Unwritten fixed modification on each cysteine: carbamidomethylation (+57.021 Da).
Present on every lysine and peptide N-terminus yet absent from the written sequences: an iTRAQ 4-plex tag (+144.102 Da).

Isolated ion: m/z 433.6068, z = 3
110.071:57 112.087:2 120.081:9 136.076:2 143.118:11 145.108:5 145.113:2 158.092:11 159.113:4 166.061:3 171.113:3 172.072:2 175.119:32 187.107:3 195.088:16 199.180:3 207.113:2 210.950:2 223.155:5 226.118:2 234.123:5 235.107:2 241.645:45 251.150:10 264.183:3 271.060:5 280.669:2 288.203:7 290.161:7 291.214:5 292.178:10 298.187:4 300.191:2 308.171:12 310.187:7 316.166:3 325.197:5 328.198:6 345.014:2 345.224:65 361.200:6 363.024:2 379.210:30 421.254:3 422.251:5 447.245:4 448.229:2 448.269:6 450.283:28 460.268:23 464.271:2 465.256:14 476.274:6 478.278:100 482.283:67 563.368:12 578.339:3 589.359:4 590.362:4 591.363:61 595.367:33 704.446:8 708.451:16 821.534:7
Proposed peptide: FSVLLLHGIR, 0.99
Mods: only the fixed ones; Formula: C59[13C]3H103N16[15N]O13; Calculated mass: 1297.7992 Da; Mass error: -0.5 ppm; Explained intensity: 89%; Bond coverage: 9 of 9; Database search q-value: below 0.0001; From protein: Putative protein-lysine deacylase ABHD14B (Abhd14b, Q8VCR7); Protein's organism: Mus musculus; Order not shown by the fragments: none
Identified fragments: 478.278 is b3 | 482.283 is y4 | 345.224 is y3 | 591.363 is b4 | 110.071 is imm H | 241.645 is y4++ | 595.367 is y5 | 175.119 is y1 | 379.210 is b2 | 450.283 is a3 | 460.268 is b3-H2O | 195.088 is int. HG | 708.451 is y6 | 465.256 is y4-NH3 | 308.171 is int. LHG | 563.368 is a4 | 143.118 is int. GI-CO | 158.092 is y1-NH3 | 251.150 is int. LH | 292.178 is b1 | 120.081 is imm F | 704.446 is b5 | 288.203 is y2 | 821.534 is y7 | 361.200 is b2-H2O | 328.198 is y3-NH3 | 145.108 is cleaved tag | 223.155 is int. LH-CO | 159.113 is int. SV-CO | 298.187 is y5++ | 421.254 is int. LLHG | 578.339 is y5-NH3 | 264.183 is a1 | 171.113 is int. GI | 187.107 is int. SV | 300.191 is int. SVL | 112.087 is imm R-NH3 | 464.271 is y4-H2O

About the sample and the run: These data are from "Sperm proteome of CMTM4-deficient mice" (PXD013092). Origin (species): Mus musculus. Sample conditions: material: sperm; itraq mix: Cmtm4 knockout and wild type. The proteins had been digested by trypsin. Acquired on Q Exactive.